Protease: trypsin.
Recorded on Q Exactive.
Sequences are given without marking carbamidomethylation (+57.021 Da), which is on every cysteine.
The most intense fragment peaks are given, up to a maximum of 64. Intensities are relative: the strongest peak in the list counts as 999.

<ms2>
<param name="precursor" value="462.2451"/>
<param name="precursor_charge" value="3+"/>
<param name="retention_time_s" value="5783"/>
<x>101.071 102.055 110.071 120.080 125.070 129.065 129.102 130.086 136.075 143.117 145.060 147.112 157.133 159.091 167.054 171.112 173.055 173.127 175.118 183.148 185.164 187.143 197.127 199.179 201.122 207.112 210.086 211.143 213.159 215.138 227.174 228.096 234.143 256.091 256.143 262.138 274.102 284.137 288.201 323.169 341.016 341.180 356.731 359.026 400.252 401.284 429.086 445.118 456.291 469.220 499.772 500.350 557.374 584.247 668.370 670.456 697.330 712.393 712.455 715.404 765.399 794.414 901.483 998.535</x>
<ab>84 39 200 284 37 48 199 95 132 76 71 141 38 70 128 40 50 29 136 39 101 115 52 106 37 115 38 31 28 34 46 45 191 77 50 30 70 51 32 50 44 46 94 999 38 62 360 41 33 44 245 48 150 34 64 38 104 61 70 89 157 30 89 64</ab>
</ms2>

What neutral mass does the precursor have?
Neutral mass = 3 × (m/z − 1.00728) = 1383.713 Da.

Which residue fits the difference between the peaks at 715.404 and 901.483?
The spacing comes out at 186.079. That corresponds to tryptophan (W), residue mass 186.079.

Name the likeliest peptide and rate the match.
1. DGTLPWLRPDSK [99%]

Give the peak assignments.
129.102 [y1-H2O] | 130.086 [y1-NH3] | 145.060 [a2] | 147.112 [y1] | 159.091 [immonium W] | 173.055 [b2] | 234.143 [y2] | 256.091 [b3-H2O] | 274.102 [b3] | 499.772 [y8^2] | 715.404 [y6] | 765.399 [int. PWLRPD] | 901.483 [y7] | 998.535 [y8]

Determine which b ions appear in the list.
b2 and b3.

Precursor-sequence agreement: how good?
m/z (calc) = 462.2455; error = -0.9 ppm.

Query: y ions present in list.
y1, y2, y6, y7 and y8.